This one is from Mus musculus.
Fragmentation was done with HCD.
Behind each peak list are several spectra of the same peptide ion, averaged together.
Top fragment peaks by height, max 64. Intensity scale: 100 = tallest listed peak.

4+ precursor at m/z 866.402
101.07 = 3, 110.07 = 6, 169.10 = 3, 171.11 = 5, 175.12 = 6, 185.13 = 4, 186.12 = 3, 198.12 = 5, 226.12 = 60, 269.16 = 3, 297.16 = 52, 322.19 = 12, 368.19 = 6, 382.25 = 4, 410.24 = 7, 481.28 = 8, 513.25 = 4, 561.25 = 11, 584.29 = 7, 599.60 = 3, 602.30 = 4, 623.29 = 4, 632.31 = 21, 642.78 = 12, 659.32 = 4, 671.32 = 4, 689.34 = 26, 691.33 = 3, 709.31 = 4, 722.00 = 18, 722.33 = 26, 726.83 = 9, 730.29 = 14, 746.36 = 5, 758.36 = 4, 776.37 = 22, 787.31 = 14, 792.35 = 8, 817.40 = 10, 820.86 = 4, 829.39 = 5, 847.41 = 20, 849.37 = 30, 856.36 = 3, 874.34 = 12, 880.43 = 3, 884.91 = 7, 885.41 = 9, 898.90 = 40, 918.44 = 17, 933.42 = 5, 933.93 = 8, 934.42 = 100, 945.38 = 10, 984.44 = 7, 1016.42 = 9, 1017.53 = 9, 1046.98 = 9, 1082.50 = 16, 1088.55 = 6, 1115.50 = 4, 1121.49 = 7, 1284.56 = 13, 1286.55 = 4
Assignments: 175.12 = y(1), 322.19 = y(2), 730.29 = y(6), 787.31 = y(7), 874.34 = y(8), 945.38 = y(9), 1016.42 = y(10), 1115.50 = y(11), 709.31 = b(4), 984.44 = b(6), 1121.49 = b(7), 561.25 = b(7)(2+), 1284.56 = b(8), 642.78 = b(8)(2+), 726.83 = b(10)(2+), 792.35 = b(11)(2+), 820.86 = b(12)(2+), 849.37 = b(13)(2+), 898.90 = b(14)(2+), 934.42 = b(15)(2+), 1046.98 = b(17)(2+), 1082.50 = b(18)(2+), 632.31 = y(6)-98, 689.34 = y(7)-98, 776.37 = y(8)-98, 847.41 = y(9)-98, 918.44 = y(10)-98, 1088.55 = y(12)-98, 169.10 = internal-PA, 171.11 = internal-VA, 185.13 = internal-AL, 198.12 = internal-PQ-28, 226.12 = internal-PQ, 297.16 = internal-APQ, 368.19 = internal-APQA, 410.24 = internal-PQAL, 481.28 = internal-PQALA, 513.25 = internal-PAMGGV, 101.07 = Imm-Q, 110.07 = Imm-H
Top hit: (+144.10)-FC(+57.02)QEFQHYPAMGGVAPQALAVAASGPGSS(+79.97)FR
Confidence: low, 55%
Could also be: (+144.10)-FC(+57.02)QEFQHYPAMGGVAPQALAVAASGPGS(+79.97)SFR, low, 45%
From protein: Pregnancy zone protein (Pzp, Q61838) | Position in protein: 688-718 | Species: Mus musculus